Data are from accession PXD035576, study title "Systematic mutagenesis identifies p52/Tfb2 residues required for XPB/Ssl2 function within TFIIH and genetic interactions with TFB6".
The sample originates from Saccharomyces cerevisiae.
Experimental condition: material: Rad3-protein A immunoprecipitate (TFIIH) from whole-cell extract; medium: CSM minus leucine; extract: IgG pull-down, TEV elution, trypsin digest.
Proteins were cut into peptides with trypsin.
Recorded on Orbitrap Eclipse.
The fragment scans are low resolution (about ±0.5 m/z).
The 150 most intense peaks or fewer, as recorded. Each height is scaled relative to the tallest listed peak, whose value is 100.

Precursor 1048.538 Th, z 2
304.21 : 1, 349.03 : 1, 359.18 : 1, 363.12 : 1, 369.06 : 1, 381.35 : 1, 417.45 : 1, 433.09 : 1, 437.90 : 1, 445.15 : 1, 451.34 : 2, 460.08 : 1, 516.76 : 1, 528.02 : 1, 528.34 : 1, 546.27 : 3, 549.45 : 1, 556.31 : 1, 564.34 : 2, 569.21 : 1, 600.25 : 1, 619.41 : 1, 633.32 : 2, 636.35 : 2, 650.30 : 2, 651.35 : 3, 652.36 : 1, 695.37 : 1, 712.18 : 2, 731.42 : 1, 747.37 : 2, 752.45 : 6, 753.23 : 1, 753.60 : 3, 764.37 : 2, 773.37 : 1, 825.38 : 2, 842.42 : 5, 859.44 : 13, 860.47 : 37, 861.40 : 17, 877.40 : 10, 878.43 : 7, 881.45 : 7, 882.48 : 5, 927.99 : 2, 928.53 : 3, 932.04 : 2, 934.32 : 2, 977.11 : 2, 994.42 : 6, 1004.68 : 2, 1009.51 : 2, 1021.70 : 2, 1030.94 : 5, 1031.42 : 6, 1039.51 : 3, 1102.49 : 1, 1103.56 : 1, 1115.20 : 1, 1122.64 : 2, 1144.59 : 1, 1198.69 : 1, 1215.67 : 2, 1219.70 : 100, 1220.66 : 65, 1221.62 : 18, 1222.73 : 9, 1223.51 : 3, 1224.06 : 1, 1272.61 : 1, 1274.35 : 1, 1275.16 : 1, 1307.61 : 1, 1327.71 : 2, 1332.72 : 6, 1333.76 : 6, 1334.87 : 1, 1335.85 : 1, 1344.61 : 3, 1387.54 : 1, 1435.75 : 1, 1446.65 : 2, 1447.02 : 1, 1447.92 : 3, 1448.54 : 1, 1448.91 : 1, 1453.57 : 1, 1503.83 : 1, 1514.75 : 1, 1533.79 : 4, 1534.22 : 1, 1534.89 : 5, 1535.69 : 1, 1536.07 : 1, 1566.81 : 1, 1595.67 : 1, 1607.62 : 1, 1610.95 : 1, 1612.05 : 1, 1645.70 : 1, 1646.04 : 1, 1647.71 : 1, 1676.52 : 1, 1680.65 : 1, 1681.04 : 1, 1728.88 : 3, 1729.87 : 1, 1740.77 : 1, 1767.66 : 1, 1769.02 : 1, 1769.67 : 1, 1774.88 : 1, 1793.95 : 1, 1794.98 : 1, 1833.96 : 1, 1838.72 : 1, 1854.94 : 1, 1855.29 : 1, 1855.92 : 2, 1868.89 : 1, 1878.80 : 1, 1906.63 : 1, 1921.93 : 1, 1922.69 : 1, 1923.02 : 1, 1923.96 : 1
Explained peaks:
mz,ion
451.34,y3
651.35,y5
652.36,y5 iso1
747.37,b7-NH3
752.45,y6
859.44,b8-H2O
860.47,b8-NH3
861.40,b8-NH3 iso1
877.40,b8
878.43,b8 iso1
881.45,y7
882.48,y7 iso1
994.42,y8
1039.51,prec-H2O²⁺
1219.70,y10
1220.66,y10 iso1
1327.71,b12-NH3
1332.72,y11
1344.61,b12
1446.65,y12
1533.79,y13
Ranked matches:
1. QLSSFSNIPQLETSLFER, probability 0.99
Elemental formula: C93H146N24O31; Explained intensity: 66%; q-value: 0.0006; Protein's organism: Saccharomyces cerevisiae